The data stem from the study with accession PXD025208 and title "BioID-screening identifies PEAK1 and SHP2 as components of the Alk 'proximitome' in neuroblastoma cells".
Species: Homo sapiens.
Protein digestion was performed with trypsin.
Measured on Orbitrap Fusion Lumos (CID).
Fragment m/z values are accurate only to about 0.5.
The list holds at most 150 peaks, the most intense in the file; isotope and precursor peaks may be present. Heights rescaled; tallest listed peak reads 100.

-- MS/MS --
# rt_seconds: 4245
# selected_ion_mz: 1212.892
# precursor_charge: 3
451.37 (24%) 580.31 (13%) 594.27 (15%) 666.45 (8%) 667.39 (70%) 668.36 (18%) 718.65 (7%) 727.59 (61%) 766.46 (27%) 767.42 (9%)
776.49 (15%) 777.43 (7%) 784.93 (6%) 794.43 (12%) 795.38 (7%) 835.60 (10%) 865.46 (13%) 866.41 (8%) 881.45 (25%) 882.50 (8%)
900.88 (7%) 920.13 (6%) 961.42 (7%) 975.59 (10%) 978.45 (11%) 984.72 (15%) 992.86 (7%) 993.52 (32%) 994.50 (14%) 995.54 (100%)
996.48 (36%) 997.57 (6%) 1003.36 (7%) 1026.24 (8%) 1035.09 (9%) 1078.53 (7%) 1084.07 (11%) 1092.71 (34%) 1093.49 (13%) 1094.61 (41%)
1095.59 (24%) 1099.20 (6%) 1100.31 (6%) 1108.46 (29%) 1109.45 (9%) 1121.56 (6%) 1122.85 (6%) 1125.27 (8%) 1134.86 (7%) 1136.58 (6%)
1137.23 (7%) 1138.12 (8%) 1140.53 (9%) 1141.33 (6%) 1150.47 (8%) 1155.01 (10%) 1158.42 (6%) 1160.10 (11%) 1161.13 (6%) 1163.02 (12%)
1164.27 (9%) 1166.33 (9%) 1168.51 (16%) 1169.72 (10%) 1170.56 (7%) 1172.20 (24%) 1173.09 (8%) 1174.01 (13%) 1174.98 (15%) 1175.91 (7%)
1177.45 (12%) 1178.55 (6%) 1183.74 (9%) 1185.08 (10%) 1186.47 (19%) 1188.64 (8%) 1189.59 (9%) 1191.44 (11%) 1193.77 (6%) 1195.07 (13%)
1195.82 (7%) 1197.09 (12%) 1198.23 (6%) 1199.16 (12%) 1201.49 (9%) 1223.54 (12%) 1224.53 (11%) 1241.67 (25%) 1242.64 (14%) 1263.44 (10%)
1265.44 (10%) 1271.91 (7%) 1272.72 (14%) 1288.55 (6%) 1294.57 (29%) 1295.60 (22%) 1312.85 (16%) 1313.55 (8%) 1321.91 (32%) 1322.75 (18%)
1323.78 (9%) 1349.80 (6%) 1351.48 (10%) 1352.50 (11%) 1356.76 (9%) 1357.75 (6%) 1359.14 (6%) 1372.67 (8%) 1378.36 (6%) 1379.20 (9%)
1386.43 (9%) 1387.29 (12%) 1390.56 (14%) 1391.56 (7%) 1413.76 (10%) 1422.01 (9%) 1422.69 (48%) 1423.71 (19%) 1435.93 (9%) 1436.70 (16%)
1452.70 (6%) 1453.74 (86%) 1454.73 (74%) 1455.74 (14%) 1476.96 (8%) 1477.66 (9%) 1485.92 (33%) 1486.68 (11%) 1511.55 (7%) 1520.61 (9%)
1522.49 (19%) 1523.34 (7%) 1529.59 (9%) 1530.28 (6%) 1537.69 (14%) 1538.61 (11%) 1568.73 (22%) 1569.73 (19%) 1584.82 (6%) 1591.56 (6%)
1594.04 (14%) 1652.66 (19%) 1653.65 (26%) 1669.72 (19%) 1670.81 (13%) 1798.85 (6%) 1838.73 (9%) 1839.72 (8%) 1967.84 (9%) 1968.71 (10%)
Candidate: ASAGHAVSIAQDDAGADDWETDPDFVNDVSEK[TMTpro] (secure, 99%)
PTMs: a TMTpro tag on K32
Formula: C148[13C]7H231N39[15N]2O60
Monoisotopic mass: 3635.6460 Da
Intensity explained: 60%
Bond coverage: 22 of 31
Protein match: Src substrate cortactin (CTTN, Q14247)
Protein positions: 4-35
Species: Homo sapiens
Fragment matches:
- y6, 995.54
- y10, 1453.74
- y10 13C, 1454.73
- y3, 667.39
- y10^2, 727.59
- b16, 1422.69
- y7, 1094.61
- y6 13C, 996.48
- b22^2, 1092.71
- b29^2, 1485.92
- b26^2, 1321.91
- b11, 993.52
- b12 or y16^2, 1108.46
- b14, 1294.57
- y4, 766.46
- y8, 1241.67
- y5, 881.45
- y18^2, 1172.20
- y1, 451.37
- y7 13C, 1095.59
- y11, 1568.73
- b14 13C, 1295.60
- b18, 1652.66
- y25^2, 1522.49
- y11 13C, 1569.73
- y12, 1669.72
- b16 13C, 1423.71
- y3 13C, 668.36
- b7, 594.27
- b20^2, 984.72
- b11 13C, 994.50
- b17, 1537.69
- y8 13C, 1242.64
- b10, 865.46
- y12 13C, 1670.81
- y2, 580.31
- b13, 1223.54
- b9, 794.43
- b17 13C, 1538.61
- b13 13C, 1224.53
- b20 13C, 1968.71
- y12^2, 835.60
- b20-H2O^2 or b11-H2O, 975.59
- b19, 1838.73
- b20, 1967.84
- y9, 1356.76
- b21^2, 1035.09
- y4 13C, 767.42
- b24-H2O^2 or y31^3, 1189.59
- y5 13C, 882.50
- b19 13C, 1839.72
- b10 13C, 866.41
- b9 13C, 795.38
- y9 13C, 1357.75
- y13, 1798.85
- b19^2, 920.13
- b31-H2O^2, 1584.82
- y11^2, 784.93